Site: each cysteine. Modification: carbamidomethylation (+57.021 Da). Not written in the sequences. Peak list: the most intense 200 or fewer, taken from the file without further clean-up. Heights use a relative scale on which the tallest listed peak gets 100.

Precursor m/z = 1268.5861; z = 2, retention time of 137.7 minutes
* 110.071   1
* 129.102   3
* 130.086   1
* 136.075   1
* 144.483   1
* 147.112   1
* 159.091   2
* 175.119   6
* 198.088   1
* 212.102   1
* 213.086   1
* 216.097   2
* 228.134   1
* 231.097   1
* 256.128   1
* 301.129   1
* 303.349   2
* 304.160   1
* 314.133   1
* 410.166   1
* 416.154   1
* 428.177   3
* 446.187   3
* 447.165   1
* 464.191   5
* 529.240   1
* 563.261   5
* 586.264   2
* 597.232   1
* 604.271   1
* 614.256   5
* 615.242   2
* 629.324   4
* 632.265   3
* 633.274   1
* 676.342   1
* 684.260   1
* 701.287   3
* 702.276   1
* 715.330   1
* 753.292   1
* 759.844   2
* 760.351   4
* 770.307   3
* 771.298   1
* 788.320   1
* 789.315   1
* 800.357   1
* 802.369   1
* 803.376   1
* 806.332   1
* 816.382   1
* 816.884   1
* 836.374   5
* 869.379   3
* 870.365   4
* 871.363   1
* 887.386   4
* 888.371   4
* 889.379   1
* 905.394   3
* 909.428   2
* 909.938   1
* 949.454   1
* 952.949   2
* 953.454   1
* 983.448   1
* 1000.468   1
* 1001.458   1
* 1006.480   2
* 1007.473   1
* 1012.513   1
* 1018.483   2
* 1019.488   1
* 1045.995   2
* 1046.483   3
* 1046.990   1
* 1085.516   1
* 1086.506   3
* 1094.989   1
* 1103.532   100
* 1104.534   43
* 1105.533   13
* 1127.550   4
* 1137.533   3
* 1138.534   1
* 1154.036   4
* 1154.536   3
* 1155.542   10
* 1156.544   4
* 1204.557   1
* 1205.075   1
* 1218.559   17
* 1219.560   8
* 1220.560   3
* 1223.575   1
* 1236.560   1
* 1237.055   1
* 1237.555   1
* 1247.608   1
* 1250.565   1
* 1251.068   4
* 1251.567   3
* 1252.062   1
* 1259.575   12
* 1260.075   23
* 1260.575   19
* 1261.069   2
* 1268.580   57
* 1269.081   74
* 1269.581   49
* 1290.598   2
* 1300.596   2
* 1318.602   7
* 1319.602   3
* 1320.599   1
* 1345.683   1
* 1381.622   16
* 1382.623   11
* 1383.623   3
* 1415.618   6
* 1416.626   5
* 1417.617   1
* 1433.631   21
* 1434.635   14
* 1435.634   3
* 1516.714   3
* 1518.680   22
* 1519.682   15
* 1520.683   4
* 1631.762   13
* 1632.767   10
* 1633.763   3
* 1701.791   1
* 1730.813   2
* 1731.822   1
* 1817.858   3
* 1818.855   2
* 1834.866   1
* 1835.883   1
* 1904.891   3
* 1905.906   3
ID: ETTNWSSVLHYDPGLCIVCER
Probability: 99%
Molecular formula: C109H166N30O36S2
Precursor mass error: +2.1 ppm
Intensity explained: 90%
Backbone bonds with an ion: 18 of 20
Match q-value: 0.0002
Residues the ladder does not order: E1-T2, T3-N4
Interpreted peaks:
1103.532	y9
1269.081	precursor++ iso1
1268.580	precursor++
1269.581	precursor++ iso2
1104.534	y9 iso1
1260.075	precursor-NH3++
1518.680	y12
1433.631	b12
1260.575	precursor-NH3++ iso1
1218.559	y10
1381.622	y11
1519.682	y12 iso1
1434.635	b12 iso1
1105.533	y9 iso2
1631.762	y13
1259.575	precursor-H2O++
1382.623	y11 iso1
1155.542	b10
1632.767	y13 iso1
1219.560	y10 iso1
1318.602	b11
1415.618	b12-H2O
175.119	y1
464.191	y3
836.374	y6
614.256	b5-H2O
1416.626	b12-H2O iso1
563.261	y4
1156.544	b10 iso1
1520.683	y12 iso2
888.371	b8-NH3
1127.550	a10
887.386	b8-H2O
760.351	y12++ iso1
1633.763	y13 iso2
632.265	b5
446.187	b4
1435.634	b12 iso2
1086.506	y9-NH3
1319.602	b11 iso1
428.177	b4-H2O
1220.560	y10 iso2
905.394	b8
1137.533	b10-H2O
1904.891	y16
1383.623	y11 iso2
1817.858	y15
701.287	b6-H2O
1905.906	y16 iso1
1006.480	y8
1300.596	b11-H2O
216.097	int(TN)
1045.995	y17++
1261.069	precursor-NH3++ iso2
952.949	y16++
759.844	y12++
1018.483	b9
615.242	b5-NH3
1818.855	y15 iso1
159.091	immonium W
909.428	y15++
301.129	int(NW)
816.884	y13++ iso1
136.075	immonium Y
110.071	immonium H
604.271	a5
816.382	y13++
1320.599	b11 iso2
416.154	int(HYD)
702.276	b6-NH3
304.160	y2
447.165	y3-NH3
1019.488	b9 iso1
953.454	y16++ iso1
1085.516	y9-H2O
1001.458	b9-NH3
909.938	y15++ iso1
1000.468	b9-H2O
806.332	b7
949.454	y7
314.133	b3-H2O
788.320	b7-H2O
676.342	y5
889.379	b8-NH3 iso1
1138.534	b10-H2O iso1
213.086	b2-H2O
529.240	int(LHYD)
633.274	b5 iso1
198.088	int(TN-H2O)
231.097	b2

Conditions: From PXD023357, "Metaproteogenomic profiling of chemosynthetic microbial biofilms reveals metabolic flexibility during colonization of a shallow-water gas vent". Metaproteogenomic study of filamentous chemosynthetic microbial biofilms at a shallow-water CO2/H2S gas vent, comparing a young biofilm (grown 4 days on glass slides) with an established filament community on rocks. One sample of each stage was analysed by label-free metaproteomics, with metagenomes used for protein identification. Experimental condition: organism: microbial mat metagenome (Epsilon- and Gammaproteobacteria); material: filamentous microbial biofilm; setting: shallow-water marine gas vent, about 3 m depth; extract: total protein, Laemmli buffer and urea, in-gel trypsin digest; method: label-free nanoLC-MS/MS, C18, Q Exactive HF, data-dependent acquisition. Proteins were digested with trypsin.